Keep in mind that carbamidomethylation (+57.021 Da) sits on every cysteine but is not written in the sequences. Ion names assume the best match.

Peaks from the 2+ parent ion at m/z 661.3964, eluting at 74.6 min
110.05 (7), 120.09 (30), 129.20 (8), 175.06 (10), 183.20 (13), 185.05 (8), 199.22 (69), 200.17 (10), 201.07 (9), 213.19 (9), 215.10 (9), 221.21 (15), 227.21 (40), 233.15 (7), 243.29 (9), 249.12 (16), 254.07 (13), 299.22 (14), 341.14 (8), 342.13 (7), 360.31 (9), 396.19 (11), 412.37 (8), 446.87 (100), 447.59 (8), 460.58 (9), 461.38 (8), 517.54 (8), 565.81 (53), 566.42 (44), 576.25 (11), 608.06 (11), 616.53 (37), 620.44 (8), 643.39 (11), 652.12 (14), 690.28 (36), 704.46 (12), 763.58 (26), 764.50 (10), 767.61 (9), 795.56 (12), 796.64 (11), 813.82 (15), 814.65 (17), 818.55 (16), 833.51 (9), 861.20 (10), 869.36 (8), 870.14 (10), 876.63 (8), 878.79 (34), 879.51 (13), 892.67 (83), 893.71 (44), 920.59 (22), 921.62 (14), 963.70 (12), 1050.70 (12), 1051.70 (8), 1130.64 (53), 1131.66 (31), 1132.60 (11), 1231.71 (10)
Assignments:
- y1, 175.06
- y7, 795.56
- y8, 892.67
- y8++, 446.87
- y9, 963.70
- y10, 1050.70
- b3-H2O, 254.07
- b4-H2O, 341.14
- b5-H2O, 412.37
- y8 13C, 893.71
- y10 13C, 1051.70
Proposed peptide: ASLSAPPLSPLLR (confident)
Modifications: none; Molecular formula: C60H104N16O17; Monoisotopic mass: 1320.7765 Da; Mass error: +1.3 ppm; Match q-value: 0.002; From protein: Nucleoporin FG repeat region protein (TGME49_313430, S8EXW7); Taxon: Toxoplasma gondii; Observed mass: 1320.778 Da

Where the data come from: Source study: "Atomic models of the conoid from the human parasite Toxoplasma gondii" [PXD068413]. The specimen is from Toxoplasma gondii. Digestion: trypsin. The peptides were measured on Orbitrap Eclipse. Fragment tolerance: 0.5 m/z.